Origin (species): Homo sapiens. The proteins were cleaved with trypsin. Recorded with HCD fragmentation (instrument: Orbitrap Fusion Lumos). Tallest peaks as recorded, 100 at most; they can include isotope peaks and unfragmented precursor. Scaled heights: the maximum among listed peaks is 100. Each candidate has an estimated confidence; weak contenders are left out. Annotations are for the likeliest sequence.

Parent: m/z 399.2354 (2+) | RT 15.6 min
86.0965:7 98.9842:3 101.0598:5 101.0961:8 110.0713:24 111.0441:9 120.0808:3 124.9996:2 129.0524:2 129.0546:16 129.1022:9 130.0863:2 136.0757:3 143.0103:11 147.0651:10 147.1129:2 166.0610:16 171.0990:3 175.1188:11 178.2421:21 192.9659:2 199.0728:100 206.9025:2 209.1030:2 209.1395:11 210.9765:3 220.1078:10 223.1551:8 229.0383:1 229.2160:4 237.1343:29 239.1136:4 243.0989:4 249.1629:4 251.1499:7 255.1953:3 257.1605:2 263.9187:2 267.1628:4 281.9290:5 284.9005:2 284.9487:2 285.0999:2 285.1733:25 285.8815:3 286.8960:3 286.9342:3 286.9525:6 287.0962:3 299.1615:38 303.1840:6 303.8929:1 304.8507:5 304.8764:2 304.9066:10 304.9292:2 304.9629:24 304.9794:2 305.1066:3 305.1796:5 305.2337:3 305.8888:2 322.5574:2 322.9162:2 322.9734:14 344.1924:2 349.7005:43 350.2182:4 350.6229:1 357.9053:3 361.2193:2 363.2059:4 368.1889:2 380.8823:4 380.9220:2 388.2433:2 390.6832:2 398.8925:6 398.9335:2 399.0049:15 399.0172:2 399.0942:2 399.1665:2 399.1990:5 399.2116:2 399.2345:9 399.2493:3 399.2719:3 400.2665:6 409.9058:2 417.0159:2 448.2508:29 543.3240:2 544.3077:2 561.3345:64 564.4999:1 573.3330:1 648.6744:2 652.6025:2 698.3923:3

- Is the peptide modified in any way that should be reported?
  None to report.

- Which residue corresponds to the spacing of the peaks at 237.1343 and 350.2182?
  Here the gap is 113.0839, a match for leucine or isoleucine (L/I) with its residue mass of 113.0841.

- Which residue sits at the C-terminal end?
  R, that is, arginine.

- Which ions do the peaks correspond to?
  imm L/I at 86.0965, imm H at 110.0713, y1 at 175.1188, a2 at 209.1395, b2 at 237.1343, y2-NH3 at 257.1605, y3-NH3 at 344.1924, y6²⁺ at 349.7005, b3 at 350.2182, y3 at 361.2193, parent²⁺ at 399.2345, y4 at 448.2508, y5-H2O at 543.3240, y5-NH3 at 544.3077, y5 at 561.3345, y6 at 698.3923

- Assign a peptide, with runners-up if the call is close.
  VHISSVR
Match confidence: 0.99

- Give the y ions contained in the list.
  y1, y3, y4, y5 and y6.

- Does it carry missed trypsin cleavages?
  No missed cleavages.

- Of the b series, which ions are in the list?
  b2 and b3.

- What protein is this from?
  Neurofilament light polypeptide (NEFL, P07196), residues 24 to 30.